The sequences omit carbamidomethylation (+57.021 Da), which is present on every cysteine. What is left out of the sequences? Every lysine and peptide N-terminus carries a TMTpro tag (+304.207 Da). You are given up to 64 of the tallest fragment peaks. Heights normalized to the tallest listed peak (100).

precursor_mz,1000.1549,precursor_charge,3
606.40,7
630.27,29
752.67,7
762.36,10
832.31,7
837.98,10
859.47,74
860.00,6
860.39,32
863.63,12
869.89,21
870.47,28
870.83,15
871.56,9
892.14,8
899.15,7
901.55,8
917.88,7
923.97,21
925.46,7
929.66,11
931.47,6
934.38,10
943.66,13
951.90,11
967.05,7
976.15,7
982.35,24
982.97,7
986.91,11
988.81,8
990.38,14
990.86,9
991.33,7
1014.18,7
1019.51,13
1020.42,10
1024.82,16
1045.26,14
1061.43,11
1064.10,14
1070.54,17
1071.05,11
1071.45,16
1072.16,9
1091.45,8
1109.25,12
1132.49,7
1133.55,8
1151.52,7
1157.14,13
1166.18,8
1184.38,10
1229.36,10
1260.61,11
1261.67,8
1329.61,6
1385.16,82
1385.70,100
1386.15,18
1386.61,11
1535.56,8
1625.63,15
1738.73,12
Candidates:
* WDPEVTCSM[Oxidation]AQIQLCPPPPQIPN (confidence 90%)
PTMs: oxidation on M9; Precursor mass error: +2.3 ppm; Share of listed intensity explained: 35%; Organism: Macaca mulatta; Observed mass: 2997.443 Da; Stretches of unproven order: W1-D2, P3-E4, T6-Q11, P17-I21, P22-N23
Interpreted peaks:
606.40,7 [b2]
630.27,29 [?]
752.67,7 [?]
762.36,10 [y7]
832.31,7 [b4]
837.98,10 [?]
859.47,74 [y8]
860.00,6 [?]
860.39,32 [?]
863.63,12 [?]
869.89,21 [b12^2+]
870.47,28 [?]
870.83,15 [?]
871.56,9 [?]
892.14,8 [?]
899.15,7 [?]
901.55,8 [?]
917.88,7 [?]
923.97,21 [?]
925.46,7 [?]
929.66,11 [?]
931.47,6 [b5]
934.38,10 [b13^2+]
943.66,13 [?]
951.90,11 [?]
967.05,7 [?]
976.15,7 [?]
982.35,24 [?]
982.97,7 [?]
986.91,11 [?]
988.81,8 [?]
990.38,14 [b14^2+]
990.86,9 [?]
991.33,7 [?]
1014.18,7 [?]
1019.51,13 [y9]
1020.42,10 [y9 isotope]
1024.82,16 [?]
1045.26,14 [?]
1061.43,11 [b15-H2O^2+]
1064.10,14 [?]
1070.54,17 [b15^2+]
1071.05,11 [?]
1071.45,16 [?]
1072.16,9 [?]
1091.45,8 [?]
1109.25,12 [?]
1132.49,7 [y10]
1133.55,8 [?]
1151.52,7 [?]
1157.14,13 [?]
1166.18,8 [?]
1184.38,10 [?]
1229.36,10 [?]
1260.61,11 [y11]
1261.67,8 [y11 isotope]
1329.61,6 [?]
1385.16,82 [b21^2+]
1385.70,100 [?]
1386.15,18 [?]
1386.61,11 [?]
1535.56,8 [?]
1625.63,15 [b11]
1738.73,12 [b12]

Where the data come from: Organism of origin: Macaca mulatta. Sample conditions: run type: fraction series; material: seminal fluid; mixed conditions: pre-THC, moderate THC, heavy THC and post-discontinuation samples plus pooled reference. Protease for the digest: trypsin. The spectra were recorded on Orbitrap Fusion. Fragment tolerance: 0.5 m/z.